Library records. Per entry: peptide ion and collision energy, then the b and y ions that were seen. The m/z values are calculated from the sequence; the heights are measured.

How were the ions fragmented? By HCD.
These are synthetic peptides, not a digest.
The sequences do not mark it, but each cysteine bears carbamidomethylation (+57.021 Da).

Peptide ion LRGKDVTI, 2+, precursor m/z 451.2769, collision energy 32
132.102 23 y1
233.150 50 y2
270.192 6 b2
285.672 12 b5^2
335.206 16 b6^2
385.730 25 b7^2
394.735 30 y7^2
455.309 8 b4
570.336 100 b5
632.361 3 y6
669.404 43 b6
770.452 14 b7
788.462 15 y7

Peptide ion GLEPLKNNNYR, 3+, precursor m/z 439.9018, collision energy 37
171.113 59 b2
175.119 51 y1
338.182 26 y2
404.707 4 y6^2
452.225 29 y3
461.249 3 y7^2
509.775 14 y8^2
566.268 100 y4
808.406 70 y6
921.490 52 y7

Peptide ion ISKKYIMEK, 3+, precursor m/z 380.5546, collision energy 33
147.113 78 y1
201.123 7 b2
276.155 45 y2
329.218 2 b3
406.223 4 y6^2
407.196 84 y3
457.313 3 b4
470.270 13 y7^2
513.786 44 y8^2
520.280 46 y4
620.377 22 b5
683.343 78 y5
811.438 100 y6

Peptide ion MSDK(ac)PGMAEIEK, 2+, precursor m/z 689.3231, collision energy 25
147.113 3 y1
219.080 3 b2
276.155 3 y2
334.107 2 b3
389.239 3 y3
437.721 2 y8^2
504.212 29 b4
518.282 2 y4
522.773 8 y9^2
580.287 6 y10^2
589.319 4 y5
601.265 1 b5
623.803 7 y11^2
720.360 1 y6
777.381 6 y7
789.327 2 b7
874.434 100 y8
989.407 2 b9
1044.539 6 y9
1102.491 2 b10
1159.566 6 y10
1246.598 4 y11

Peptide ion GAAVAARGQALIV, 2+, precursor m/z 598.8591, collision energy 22
118.086 4 y1
200.103 8 b3
231.170 46 y2
299.171 10 b4
344.254 3 y3
370.208 6 b5
391.717 3 b9^2
415.292 1 y4
427.236 36 b10^2
441.246 2 b6
483.778 100 b11^2
540.320 52 b12^2
597.347 7 b7
600.372 3 y6
654.368 2 b8
756.473 3 y7
782.427 9 b9
827.510 7 y8
853.464 33 b10
898.547 14 y9
966.548 100 b11
1079.632 5 b12

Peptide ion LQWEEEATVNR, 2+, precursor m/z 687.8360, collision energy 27
175.119 3 y1
242.150 72 b2
289.162 8 y2
388.230 6 y3
428.229 9 b3
489.278 13 y4
557.272 5 b4
560.315 18 y5
567.265 10 y9^2
631.294 3 y10^2
686.314 2 b5
689.358 18 y6
815.357 1 b6
818.400 32 y7
947.443 32 y8
1133.522 100 y9

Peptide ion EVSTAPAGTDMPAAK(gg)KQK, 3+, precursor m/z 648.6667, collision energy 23
229.118 7 b2
316.150 1 b3
488.235 3 b5
644.838 4 y11^2
680.356 2 y12^2
728.882 100 y13^2
764.401 15 y14^2
814.925 8 y15^2
858.441 40 y16^2
884.531 1 y7